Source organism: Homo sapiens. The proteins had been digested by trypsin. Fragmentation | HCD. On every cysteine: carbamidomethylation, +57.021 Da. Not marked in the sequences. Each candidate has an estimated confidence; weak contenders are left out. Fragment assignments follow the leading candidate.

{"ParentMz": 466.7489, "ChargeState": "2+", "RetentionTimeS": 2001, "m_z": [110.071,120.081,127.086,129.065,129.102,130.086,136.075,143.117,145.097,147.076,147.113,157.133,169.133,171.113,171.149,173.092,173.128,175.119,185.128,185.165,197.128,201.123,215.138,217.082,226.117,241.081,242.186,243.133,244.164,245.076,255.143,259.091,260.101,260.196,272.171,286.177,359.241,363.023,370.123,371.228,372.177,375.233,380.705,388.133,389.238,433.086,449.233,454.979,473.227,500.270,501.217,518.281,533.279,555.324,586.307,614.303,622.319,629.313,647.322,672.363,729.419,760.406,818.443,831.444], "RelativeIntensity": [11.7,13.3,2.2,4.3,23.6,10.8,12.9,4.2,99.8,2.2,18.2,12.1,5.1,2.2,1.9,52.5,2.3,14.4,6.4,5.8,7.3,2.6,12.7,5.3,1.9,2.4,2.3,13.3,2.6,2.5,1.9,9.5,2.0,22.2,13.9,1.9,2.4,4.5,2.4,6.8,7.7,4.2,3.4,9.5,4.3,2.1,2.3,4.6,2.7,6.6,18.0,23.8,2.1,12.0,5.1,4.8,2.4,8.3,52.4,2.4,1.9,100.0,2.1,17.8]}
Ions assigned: 147.113 y1 +K, 260.196 y2 +I, 389.238 y3 +E, 518.281 y4 +E, 647.322 y5 +E, 760.406 y6 +L, 380.705 y6++, 831.444 y7 +A, 173.092 b2 +TA, 286.177 b3 +L, 129.102 y1-H2O, 130.086 y1-NH3, 242.186 y2-H2O, 371.228 y3-H2O, 500.270 y4-H2O, 629.313 y5-H2O, 145.097 a2, 157.133 internal AL-CO, 185.128 internal AL, 215.138 internal LE-CO, 241.081 internal EE-H2O, 243.133 internal LE, 259.091 internal EE, 370.123 internal EEE-H2O, 372.177 internal LEE, 388.133 internal EEE, 501.217 internal LEEE
Sequence: TALEEEIK
How sure: toss-up
Other contenders: TALQ[Deamidated]EEIK (toss-up)
Precursor neutral mass: 931.483 Da